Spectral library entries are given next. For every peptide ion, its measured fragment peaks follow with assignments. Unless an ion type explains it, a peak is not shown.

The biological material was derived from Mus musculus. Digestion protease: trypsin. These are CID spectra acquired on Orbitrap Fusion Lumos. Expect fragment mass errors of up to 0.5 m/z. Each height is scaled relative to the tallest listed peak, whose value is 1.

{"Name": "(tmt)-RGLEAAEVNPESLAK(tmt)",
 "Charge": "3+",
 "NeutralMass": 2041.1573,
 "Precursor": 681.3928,
 "mzs": [1170.6,1169.6,1055.5,987.6,956.5,874.5,873.4,834.1,798.5,789.6,758.5,742.0,698.4,648.4,647.4,585.3,560.4,528.4,478.9,447.3,437.3,376.2,343.1],
 "intensities": [0.14,0.28,0.13,0.19,0.12,0.16,0.65,0.30,0.32,0.38,0.09,0.52,0.43,0.26,0.54,1.00,0.27,0.33,0.37,0.50,0.31,0.38,0.08],
 "assignment": ["b9 isotope","b9","b8","y7","b7","y6 isotope","y6","b14^2","b13^2","b13-18^2","y5-18","b12^2","b11^2","y4 isotope","y4","b9^2","y3","a3 or b8^2","b7^2","y2","y6^2","y1","b4^2"]}
How sure: 0.99